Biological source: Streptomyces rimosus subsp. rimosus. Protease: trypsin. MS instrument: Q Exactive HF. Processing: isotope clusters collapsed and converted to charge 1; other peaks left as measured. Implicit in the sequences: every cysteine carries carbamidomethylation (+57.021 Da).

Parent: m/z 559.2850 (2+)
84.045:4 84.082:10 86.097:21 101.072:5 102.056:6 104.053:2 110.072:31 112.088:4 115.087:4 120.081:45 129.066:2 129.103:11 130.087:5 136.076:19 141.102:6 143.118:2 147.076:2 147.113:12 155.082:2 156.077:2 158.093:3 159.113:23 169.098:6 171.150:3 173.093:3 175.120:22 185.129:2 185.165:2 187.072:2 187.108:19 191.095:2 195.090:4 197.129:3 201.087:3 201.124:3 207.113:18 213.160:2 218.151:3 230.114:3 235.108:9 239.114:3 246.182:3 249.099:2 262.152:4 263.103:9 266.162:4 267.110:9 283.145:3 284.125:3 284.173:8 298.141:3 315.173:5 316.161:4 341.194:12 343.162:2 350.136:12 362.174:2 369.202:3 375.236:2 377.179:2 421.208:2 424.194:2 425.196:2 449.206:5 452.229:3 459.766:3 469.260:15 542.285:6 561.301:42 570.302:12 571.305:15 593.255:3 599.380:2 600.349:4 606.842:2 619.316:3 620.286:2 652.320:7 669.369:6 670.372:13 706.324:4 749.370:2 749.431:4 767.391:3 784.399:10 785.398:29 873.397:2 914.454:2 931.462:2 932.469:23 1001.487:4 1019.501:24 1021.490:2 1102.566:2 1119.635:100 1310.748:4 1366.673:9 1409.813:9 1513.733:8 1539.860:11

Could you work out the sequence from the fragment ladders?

A precursor at m/z 559.2850 with charge 2+ means a neutral mass of 1116.555 Da.

From the C-terminus, the y series, with water plus one proton (19.018) as its origin:
y1 147.113: +128.095 = K
y2 284.173: +137.060 = H
y3 341.194: +57.021 = G
y5 570.302: +229.108 = a gap (could be Q + T, in either order)
y6 669.369: +99.067 = V
y7 784.399: +115.030 = D
y8 931.462: +147.063 = F
Spacing between the final y ion and MH+: 186.10 = a gap (could be S + V, in either order)

From the N-terminus, the b series, with one proton (1.007) as its origin:
b2 187.108: +186.101 = a gap (could be S + V, in either order)
b4 449.206: +262.098 = a gap (could be D + F, or M + M, in either order)

The steps fix [186.101]FDV[229.108]GHK, where a mass stands for residues that they leave open.

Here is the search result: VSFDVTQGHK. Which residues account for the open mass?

- VS: calculated 186.100, observed 186.101
- TQ: calculated 229.106, observed 229.108
Total: 1116.556 Da calculated, 1116.555 Da from the precursor.

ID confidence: 0.99
Marked peaks: y1 at 147.113, y2 at 284.173, y3 at 341.194, y5 at 570.302, y6 at 669.369, y7 at 784.399, y8 at 931.462, b2 at 187.108, b4 at 449.206, y1-H2O at 129.103, y1-NH3 at 130.087, y2-H2O at 266.162, y4-NH3 at 452.229, b2-H2O at 169.098, a2 at 159.113, a4 at 421.208, internal SFD at 350.136, internal FDV at 362.174, internal TQGH at 424.194, imm Q-NH3 at 84.045, imm K-NH3 at 84.082, imm Q at 101.072, imm H at 110.072, imm F at 120.081